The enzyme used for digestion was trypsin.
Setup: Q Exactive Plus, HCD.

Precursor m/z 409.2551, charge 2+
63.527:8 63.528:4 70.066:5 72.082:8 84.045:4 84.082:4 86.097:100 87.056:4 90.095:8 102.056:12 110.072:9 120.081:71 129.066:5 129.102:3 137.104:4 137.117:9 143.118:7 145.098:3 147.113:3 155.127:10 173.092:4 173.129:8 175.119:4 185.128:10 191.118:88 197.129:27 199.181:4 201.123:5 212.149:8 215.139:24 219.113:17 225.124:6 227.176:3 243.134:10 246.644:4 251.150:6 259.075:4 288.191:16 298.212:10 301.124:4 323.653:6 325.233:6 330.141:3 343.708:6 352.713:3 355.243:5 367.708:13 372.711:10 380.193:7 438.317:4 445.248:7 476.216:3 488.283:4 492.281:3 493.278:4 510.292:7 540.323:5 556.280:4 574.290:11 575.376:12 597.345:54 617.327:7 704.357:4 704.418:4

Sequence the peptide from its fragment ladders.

Neutral precursor mass: 816.496 Da, from m/z 409.2551 at charge 2+.

Start at 19.018 (water plus a proton) and follow the y series from the C-terminus:
y1 155.127: +136.109 = K(+8.01)
y2 212.149: +57.022 = G
y3 325.233: +113.084 = L/I
y4 438.317: +113.084 = L/I
y5 575.376: +137.059 = H
y6 704.418: +129.042 = E
Step from the last y ion to MH+: 113.08 = L/I

b series, read from the N-terminus, beginning at a proton (1.007):
b2 243.134: +242.127 = possibly E + L/I, or K + N
b3 380.193: +137.059 = H
b4 493.278: +113.085 = L/I
From the last b ion to the whole peptide (MH+ - H2O): 306.21 = an unassigned stretch

Match = IEHLLGK[Label:13C(6)15N(2)], mass (calc.) = 816.495 Da. The ladders do not distinguish L from I.

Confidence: firm
Peaks accounted for: imm. L/I (86.097), a2 (215.139), y5++ (288.191), imm. E (102.056), y5 (575.376), b2 (243.134), y1 (155.127), y1-H2O (137.117), imm. H (110.072), y2 (212.149), b3 (380.193), b2-H2O (225.124), y6-H2O++ (343.708), y3 (325.233), y6 (704.418), imm. E-H2O (84.045), b4 (493.278), y4 (438.317), y6++ (352.713)